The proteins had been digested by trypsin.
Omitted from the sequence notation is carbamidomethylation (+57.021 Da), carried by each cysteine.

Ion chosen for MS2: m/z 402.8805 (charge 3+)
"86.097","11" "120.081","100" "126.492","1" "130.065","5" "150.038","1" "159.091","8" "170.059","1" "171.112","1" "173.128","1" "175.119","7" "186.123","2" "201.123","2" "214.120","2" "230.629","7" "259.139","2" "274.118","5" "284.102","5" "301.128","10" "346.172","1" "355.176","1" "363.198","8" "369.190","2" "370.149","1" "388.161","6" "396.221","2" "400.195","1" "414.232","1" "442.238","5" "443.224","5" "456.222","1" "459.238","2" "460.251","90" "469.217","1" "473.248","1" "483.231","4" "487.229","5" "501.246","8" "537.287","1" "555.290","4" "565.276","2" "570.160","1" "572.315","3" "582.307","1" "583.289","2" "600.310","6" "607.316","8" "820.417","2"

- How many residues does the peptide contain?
  10 residues.

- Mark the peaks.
  175.119 y1; 363.198 y3; 460.251 y4; 230.629 y4 2+; 607.316 y5; 201.123 b2; 501.246 b4; 600.310 b5; 259.139 y2-NH3; 346.172 y3-NH3; 442.238 y4-H2O; 443.224 y4-NH3; 369.190 b3-H2O; 483.231 b4-H2O; 582.307 b5-H2O; 583.289 b5-NH3; 173.128 a2; 473.248 a4; 572.315 a5; 186.123 int. NV-CO; 214.120 int. NV; 274.118 int. SW; 301.128 int. WN; 370.149 int. SWN-H2O; 388.161 int. SWN; 400.195 int. WNV; 487.229 int. SWNV; 86.097 L/I immonium; 120.081 F immonium; 159.091 W immonium

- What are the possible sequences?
  LSWNVFPSTR
Probability: 99%

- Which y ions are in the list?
  y1, y3, y4 and y5.

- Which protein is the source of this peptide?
  Protein transport protein SEC23 (SMACR_04008, A0A8S8ZPE0), residues 21 to 30.